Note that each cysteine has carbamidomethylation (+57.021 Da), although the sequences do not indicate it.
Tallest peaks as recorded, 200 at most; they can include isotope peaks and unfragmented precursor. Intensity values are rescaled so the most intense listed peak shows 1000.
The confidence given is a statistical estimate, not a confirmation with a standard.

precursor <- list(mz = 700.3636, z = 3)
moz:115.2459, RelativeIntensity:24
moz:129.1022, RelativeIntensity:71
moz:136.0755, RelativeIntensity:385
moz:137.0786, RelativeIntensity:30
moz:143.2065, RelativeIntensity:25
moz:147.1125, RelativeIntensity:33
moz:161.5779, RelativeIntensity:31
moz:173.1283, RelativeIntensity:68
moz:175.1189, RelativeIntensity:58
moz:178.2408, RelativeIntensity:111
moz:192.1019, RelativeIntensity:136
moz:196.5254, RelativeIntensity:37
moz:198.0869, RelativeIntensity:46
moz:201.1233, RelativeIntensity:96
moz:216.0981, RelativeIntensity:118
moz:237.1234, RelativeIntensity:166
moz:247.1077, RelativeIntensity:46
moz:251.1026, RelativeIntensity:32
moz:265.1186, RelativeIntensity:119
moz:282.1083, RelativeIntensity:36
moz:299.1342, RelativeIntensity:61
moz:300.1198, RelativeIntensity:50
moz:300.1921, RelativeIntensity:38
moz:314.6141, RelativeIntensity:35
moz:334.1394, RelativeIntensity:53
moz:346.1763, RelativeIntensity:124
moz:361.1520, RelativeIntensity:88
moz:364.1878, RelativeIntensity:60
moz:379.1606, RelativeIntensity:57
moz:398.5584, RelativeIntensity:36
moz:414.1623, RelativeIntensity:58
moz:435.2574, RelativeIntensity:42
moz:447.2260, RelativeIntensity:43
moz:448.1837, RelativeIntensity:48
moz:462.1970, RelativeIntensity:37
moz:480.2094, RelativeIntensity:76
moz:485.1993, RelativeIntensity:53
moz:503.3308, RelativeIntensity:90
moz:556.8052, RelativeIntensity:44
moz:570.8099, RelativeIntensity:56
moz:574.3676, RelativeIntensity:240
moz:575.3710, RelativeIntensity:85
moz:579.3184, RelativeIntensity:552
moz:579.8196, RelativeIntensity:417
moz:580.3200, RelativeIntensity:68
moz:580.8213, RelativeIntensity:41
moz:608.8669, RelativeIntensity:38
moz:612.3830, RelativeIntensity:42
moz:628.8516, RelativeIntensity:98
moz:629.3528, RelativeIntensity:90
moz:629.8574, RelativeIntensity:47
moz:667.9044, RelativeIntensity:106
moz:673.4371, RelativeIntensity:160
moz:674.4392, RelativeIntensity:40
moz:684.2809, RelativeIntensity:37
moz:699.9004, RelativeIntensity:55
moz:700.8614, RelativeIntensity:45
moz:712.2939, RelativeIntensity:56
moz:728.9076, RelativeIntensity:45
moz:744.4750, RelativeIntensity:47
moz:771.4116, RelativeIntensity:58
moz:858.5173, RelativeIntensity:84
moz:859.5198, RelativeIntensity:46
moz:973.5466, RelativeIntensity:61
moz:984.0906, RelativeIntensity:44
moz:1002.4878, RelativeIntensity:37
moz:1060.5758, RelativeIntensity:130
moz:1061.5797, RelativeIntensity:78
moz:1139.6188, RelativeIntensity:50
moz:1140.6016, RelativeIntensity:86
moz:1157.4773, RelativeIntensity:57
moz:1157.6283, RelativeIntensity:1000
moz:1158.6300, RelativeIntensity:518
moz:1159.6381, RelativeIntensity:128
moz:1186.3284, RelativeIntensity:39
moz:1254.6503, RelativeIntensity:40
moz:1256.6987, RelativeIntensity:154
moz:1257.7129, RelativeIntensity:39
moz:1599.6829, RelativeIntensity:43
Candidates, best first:
* YTNTYSIVPSDNAVATVKR | 0.99
Mods: none; Calculated monoisotopic mass: 2098.0695 Da; Matched intensity: 81%; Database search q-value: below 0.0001; Protein match: SusC/RagA family protein (CUB97_06180, A0A2M8M9J5); Neutral mass: 2098.069 Da
Assignments: y11 at 1157.6283; y11²⁺ at 579.3184; y11 13C at 1158.6300; y11²⁺ 13C at 579.8196; Imm-Y at 136.0755; y5 at 574.3676; a2 at 237.1234; y6 at 673.4371; y12 at 1256.6987; y10 at 1060.5758; y11 13C2 at 1159.6381; internal YSI-H2O at 346.1763; b2 at 265.1186; internal TN at 216.0981; y12²⁺ at 628.8516; internal SI at 201.1233; y12²⁺ 13C at 629.3528; y4 at 503.3308; b3-H2O at 361.1520; y11-NH3 at 1140.6016; y5 13C at 575.3710; y8 at 858.5173; y10 13C at 1061.5797; b4 at 480.2094; internal SI-CO at 173.1283; y11²⁺ 13C2 at 580.3200; y9 at 973.5466; internal YSI at 364.1878; internal PSDN at 414.1623; y1 at 175.1189; b3 at 379.1606; y11-NH3²⁺ at 570.8099; b6-H2O at 712.2939; internal PSDNA at 485.1993; internal PSD at 300.1198; y11-H2O at 1139.6188; y12²⁺ 13C2 at 629.8574; y7 at 744.4750; b2-H2O at 247.1077; y8 13C at 859.5198; internal TN-H2O at 198.0869; y14²⁺ at 728.9076; y11²⁺ 13C3 at 580.8213; y6 13C at 674.4392; y12 13C at 1257.7129; internal SIV at 300.1921; b4-H2O at 462.1970; internal PSD-H2O at 282.1083; internal YS at 251.1026; Imm-Y 13C at 137.0786

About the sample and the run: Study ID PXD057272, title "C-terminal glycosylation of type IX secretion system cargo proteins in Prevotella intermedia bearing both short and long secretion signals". Taxonomy: Prevotella intermedia ATCC 25611 = DSM 20706. Recorded for this sample: strain: ATCC 25611; medium: brain-heart infusion and tryptic soy broth with hemin, vitamin K and cysteine; time: 24 h growth. Proteolytic enzyme: trypsin. Recorded on Orbitrap Fusion Lumos.